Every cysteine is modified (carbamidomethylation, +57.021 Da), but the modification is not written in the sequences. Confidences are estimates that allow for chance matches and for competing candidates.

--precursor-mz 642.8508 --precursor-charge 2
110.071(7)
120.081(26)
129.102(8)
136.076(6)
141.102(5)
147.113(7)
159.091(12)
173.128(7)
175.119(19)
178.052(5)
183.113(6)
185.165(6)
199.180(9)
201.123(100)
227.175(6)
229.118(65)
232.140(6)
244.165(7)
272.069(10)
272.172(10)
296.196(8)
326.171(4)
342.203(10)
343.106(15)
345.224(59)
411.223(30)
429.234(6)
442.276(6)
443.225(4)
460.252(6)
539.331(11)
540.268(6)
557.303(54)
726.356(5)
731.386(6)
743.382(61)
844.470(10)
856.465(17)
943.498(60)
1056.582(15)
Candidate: DIISIWPDLGR, 0.99
PTMs: none
Cleavages seen: 9 of 10
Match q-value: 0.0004
Precursor neutral mass: 1283.687 Da
Order not shown by the fragments: D1-I2
Annotated peaks: a2 (201.123), b2 (229.118), y6 (743.382), y8 (943.498), y3 (345.224), y5 (557.303), b4-H2O (411.223), y1 (175.119), y7 (856.465), y9 (1056.582), imm. W (159.091), b3 (342.203), int(II-CO) (199.180), int(II) (227.175), y4 (460.252), y2 (232.140), b4 (429.234), y6-NH3 (726.356), y4-NH3 (443.225), int(PDL) (326.171)

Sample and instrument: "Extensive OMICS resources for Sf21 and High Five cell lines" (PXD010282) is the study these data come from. Species in the dataset: Spodoptera frugiperda and Trichoplusia ni. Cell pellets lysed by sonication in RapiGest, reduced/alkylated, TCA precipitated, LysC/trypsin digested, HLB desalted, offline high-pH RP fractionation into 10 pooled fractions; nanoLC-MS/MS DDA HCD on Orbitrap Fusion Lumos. The sample: strain: Sf21; material: cells; extract: tryptic peptides, high pH reversed-phase prefractionated; method: MaxQuant Andromeda peak list, HCD FTMS. The enzyme used for digestion was trypsin. The peak lists were processed by MaxQuant, which moves fragments of known charge to their 1+ m/z.